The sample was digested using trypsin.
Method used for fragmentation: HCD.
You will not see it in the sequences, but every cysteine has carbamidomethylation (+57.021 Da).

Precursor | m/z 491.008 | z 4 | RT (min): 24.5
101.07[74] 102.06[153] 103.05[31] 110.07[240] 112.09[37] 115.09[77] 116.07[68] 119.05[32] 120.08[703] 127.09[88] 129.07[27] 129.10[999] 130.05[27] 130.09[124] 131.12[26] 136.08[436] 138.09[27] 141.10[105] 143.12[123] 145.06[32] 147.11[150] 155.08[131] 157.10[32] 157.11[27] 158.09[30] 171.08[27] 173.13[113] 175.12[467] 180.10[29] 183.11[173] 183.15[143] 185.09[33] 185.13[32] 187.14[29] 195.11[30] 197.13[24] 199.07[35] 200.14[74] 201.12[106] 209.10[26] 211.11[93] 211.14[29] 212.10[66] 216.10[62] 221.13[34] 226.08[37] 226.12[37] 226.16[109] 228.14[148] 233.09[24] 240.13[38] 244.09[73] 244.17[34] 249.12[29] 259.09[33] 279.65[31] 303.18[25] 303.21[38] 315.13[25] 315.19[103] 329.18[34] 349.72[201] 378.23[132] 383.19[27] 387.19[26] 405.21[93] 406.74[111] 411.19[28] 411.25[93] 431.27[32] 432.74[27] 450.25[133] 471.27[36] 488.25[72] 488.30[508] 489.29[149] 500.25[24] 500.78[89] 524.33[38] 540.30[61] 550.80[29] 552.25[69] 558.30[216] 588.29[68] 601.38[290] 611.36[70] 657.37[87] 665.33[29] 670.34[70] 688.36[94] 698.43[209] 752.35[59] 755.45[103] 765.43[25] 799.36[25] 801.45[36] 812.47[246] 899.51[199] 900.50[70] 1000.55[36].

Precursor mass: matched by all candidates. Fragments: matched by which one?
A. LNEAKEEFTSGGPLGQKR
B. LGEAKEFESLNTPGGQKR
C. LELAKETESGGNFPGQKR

Selected: A, LNEAKEEFTSGGPLGQKR. The b and y ions that match come to 16 for A, 5 for B and 4 for C.

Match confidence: 99%
Explained peaks:
* 101.07 = imm. Q
* 102.06 = imm. E
* 112.09 = imm. R-NH3
* 120.08 = imm. F
* 157.11 = y1-H2O
* 158.09 = y1-NH3
* 175.12 = y1
* 200.14 = a2
* 211.11 = b2-NH3
* 212.10 = int. GGP
* 228.14 = b2
* 303.21 = y2
* 315.13 = int. NEA
* 329.18 = a3
* 349.72 = y6^2
* 378.23 = y7^2
* 387.19 = int. KEE
* 406.74 = y8^2
* 411.19 = b4-NH3
* 431.27 = y3
* 450.25 = y9^2
* 471.27 = y4-NH3
* 488.30 = y4
* 500.78 = y10^2
* 601.38 = y5
* 698.43 = y6
* 755.45 = y7
* 812.47 = y8
* 899.51 = y9
* 1000.55 = y10